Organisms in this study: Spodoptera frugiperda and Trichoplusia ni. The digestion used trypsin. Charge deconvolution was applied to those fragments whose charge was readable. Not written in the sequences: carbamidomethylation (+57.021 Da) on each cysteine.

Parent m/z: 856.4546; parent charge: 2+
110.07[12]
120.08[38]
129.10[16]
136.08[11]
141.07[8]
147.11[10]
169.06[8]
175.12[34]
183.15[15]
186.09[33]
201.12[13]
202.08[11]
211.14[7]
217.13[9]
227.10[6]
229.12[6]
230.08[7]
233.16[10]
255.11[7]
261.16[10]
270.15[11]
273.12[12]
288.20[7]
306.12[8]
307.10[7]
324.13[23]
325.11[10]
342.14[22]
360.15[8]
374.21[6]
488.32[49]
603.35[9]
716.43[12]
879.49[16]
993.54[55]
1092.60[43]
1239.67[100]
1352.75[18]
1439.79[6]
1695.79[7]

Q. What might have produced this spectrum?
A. ANSSIFVNYLDSILR
Certainty: very strong, 99%
Also possible: none in contention

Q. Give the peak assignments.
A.
120.08: imm. F
136.08: imm. Y
169.06: b2-NH3
175.12: y1
186.09: b2
201.12: int. SI
202.08: int. NS
229.12: int. LD
233.16: int. IF-CO
255.11: b3-H2O
261.16: int. IF
273.12: b3
288.20: y2
342.14: b4-H2O
360.15: b4
488.32: y4
603.35: y5
716.43: y6
879.49: y7
993.54: y8
1092.60: y9
1239.67: y10
1352.75: y11
1439.79: y12

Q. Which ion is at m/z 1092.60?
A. mz=1092.60; ion=y9; description=the last 9 residues (VNYLDSILR), charge 1+

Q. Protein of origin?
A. UDP-N-acetylglucosamine transferase subunit ALG13 (LOC126912943, A0A2H1WXA9, Spodoptera frugiperda), residues 153 to 167.

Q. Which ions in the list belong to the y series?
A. y1, y2, y4, y5, y6, y7, y8, y9, y10, y11 and y12.

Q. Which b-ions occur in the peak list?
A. b2, b3 and b4.